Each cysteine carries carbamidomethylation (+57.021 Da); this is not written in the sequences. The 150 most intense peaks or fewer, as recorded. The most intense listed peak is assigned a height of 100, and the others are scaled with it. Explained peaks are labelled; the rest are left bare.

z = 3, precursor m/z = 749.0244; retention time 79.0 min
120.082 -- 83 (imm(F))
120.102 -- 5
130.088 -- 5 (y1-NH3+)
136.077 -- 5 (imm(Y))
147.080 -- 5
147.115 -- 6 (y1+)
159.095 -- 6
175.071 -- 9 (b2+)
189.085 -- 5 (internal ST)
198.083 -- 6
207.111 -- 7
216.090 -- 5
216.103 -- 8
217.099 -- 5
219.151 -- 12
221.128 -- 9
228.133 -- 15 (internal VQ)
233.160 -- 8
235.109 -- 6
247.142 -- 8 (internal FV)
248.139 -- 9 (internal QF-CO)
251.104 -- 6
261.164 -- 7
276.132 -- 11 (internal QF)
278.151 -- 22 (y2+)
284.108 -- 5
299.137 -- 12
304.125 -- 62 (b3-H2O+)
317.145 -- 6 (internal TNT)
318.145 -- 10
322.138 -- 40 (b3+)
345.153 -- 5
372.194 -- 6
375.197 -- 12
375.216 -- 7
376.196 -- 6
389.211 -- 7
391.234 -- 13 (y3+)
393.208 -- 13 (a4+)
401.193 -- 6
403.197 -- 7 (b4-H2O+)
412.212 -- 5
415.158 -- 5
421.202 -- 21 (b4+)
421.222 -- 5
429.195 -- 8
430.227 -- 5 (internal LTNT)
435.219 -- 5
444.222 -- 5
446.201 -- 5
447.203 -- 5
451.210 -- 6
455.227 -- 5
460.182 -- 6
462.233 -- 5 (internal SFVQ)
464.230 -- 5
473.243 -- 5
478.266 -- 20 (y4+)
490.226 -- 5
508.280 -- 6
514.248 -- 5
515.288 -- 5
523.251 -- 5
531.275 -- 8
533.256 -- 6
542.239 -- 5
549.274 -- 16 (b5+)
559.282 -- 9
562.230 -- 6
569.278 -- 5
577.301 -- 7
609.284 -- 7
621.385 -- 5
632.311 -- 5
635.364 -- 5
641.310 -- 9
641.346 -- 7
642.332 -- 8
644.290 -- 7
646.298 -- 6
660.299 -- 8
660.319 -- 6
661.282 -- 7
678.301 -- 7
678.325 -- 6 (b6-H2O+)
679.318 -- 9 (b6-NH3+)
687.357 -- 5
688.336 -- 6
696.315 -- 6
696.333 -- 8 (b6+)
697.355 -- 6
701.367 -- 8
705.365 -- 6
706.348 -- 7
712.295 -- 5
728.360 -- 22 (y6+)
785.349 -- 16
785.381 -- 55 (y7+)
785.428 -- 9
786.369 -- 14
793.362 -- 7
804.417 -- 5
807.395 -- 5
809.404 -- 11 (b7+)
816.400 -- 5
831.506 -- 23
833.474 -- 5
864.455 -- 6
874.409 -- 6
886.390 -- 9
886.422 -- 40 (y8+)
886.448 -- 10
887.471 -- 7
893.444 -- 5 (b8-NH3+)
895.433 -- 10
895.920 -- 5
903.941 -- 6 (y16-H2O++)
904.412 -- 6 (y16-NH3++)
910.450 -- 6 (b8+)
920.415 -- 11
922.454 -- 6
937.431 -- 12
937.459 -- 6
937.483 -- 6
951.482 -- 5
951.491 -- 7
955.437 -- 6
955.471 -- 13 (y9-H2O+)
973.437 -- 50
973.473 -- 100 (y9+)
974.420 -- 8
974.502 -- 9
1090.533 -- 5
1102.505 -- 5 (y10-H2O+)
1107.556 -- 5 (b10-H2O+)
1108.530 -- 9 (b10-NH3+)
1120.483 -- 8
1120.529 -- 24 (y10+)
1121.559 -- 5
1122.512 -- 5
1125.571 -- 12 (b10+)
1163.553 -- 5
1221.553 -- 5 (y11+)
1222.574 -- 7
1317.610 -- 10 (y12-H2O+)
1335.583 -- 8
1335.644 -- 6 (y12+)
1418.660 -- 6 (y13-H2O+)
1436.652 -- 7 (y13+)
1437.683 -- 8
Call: SSFVQFLTNTFSTGSYSLMK - 99%
Elemental formula: C102H153N23O32S | Calculated mass: 2244.0773 Da | Bonds covered: 17 of 19 | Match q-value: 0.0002 | From protein: Cag pathogenicity island protein CagA (CagA, A0A097ZNM1) | Protein's organism: Helicobacter pylori | Precursor neutral mass: 2244.051 Da

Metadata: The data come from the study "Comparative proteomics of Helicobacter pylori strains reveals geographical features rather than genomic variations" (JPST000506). Sample conditions: organism: Helicobacter pylori. The enzyme used for digestion was trypsin.